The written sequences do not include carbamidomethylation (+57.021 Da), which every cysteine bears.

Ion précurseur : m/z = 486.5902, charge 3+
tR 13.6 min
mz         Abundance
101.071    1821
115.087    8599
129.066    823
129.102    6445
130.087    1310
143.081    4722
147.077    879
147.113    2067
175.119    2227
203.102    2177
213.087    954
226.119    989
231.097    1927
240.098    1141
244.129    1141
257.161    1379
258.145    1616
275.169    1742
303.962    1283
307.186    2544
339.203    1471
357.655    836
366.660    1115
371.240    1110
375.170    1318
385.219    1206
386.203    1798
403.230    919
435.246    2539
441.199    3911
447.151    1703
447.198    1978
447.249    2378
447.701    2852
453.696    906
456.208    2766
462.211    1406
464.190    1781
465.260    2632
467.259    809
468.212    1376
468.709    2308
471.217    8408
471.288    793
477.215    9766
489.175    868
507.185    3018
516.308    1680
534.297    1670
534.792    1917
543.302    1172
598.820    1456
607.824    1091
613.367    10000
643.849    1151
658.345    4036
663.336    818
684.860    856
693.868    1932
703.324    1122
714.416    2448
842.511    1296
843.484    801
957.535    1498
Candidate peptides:
* AATEQDKTPLQQK (prob. 0.99)
Formula: C61H104N18O23
Calculated monoisotopic mass: 1456.7522 Da
Error: -2.3 ppm
Matched intensity: 53%
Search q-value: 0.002
Neutral mass: 1456.749 Da
Cleavage: one end was not made by the enzyme
Order not shown by the fragments: P9-L10
Peaks accounted for:
147.113	y1
275.169	y2
403.230	y3
613.367	y5
307.186	y5++
714.416	y6
842.511	y7
957.535	y8
543.302	y9++
607.824	y10++
658.345	y11++
693.868	y12++
143.081	b2
244.129	b3
129.102	y1-H2O
130.087	y1-NH3
257.161	y2-H2O
258.145	y2-NH3
385.219	y3-H2O
386.203	y3-NH3
534.297	y9-H2O++
534.792	y9-NH3++
598.820	y10-H2O++
684.860	y12-H2O++
226.119	b3-H2O
115.087	a2
203.102	TE-CO internal
213.087	TE-H2O internal
231.097	TE internal
339.203	PLQ internal
467.259	PLQQ internal
101.071	imm Q

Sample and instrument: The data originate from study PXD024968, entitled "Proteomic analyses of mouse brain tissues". In terms of species, the sample is from Mus musculus. The digestion used trypsin. Instrument = Q Exactive HF; fragmentation = HCD.